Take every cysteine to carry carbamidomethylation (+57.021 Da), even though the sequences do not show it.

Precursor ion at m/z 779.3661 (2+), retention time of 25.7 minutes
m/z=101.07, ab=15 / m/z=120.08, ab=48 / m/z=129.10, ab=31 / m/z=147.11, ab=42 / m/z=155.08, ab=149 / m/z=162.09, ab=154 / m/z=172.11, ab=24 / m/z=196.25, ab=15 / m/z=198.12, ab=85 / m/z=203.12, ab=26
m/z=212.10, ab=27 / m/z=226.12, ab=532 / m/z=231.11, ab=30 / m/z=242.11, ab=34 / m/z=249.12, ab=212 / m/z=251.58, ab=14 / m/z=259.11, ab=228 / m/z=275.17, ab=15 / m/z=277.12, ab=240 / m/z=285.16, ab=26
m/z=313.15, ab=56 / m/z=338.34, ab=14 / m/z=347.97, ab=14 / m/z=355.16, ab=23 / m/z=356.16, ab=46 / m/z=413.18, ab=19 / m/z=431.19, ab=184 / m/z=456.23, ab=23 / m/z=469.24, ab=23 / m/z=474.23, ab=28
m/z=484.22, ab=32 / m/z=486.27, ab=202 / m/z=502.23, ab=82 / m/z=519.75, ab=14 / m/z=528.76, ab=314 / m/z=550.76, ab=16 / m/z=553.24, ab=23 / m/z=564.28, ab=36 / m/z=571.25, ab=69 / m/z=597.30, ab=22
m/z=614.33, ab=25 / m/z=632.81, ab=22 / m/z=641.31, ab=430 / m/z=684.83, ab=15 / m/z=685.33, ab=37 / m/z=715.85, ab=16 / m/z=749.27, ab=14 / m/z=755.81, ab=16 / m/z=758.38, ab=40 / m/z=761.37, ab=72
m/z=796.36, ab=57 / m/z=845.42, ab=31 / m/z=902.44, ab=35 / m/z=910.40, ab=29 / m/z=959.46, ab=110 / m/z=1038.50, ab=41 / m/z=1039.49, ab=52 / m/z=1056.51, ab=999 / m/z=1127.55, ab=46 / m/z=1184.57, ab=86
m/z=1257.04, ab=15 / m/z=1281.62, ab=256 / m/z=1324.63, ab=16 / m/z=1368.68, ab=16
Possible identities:
1) [Acetyl]-FSPGAPGGSGSQPNQK, probability 99%
PTMs: acetylation on the N-terminus
Molecular formula: C66H100N20O24
Precursor error: -2.8 ppm
Intensity explained: 89%
Bonds covered: 13 of 15
From protein: Zyxin (ZYX, Q15942)
Order not shown by the fragments: G10-S11, P13-N14
Peak identities: y11 = 1056.51, int QP = 226.12, y14^2 = 641.31, y11^2 = 528.76, y14 = 1281.62, b2 = 277.12, b2-18 = 259.11, a2 = 249.12, y4 = 486.27, b4 = 431.19, a1 = 162.09, int PG = 155.08, y10 = 959.46, y13 = 1184.57, int QP-28 = 198.12, b5 = 502.23, int SQP = 313.15, y11-17 = 1039.49, F immonium = 120.08, b3-18 = 356.16, y12 = 1127.55, y1 = 147.11, y11-18 = 1038.50, y7 = 758.38, y12^2 = 564.28, y9 = 902.44, int SPG = 242.11, b5-18 = 484.22, y8 = 845.42, y1-18 = 129.10, a5 = 474.23, int PN = 212.10, y5 = 614.33, y4-17 = 469.24, y14-17^2 = 632.81, y5-17 = 597.30, b4-18 = 413.18, y15^2 = 684.83, y2 = 275.17, Q immonium = 101.07, y11-18^2 = 519.75

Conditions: This one is from Homo sapiens. Digested with trypsin. Fragmented using HCD.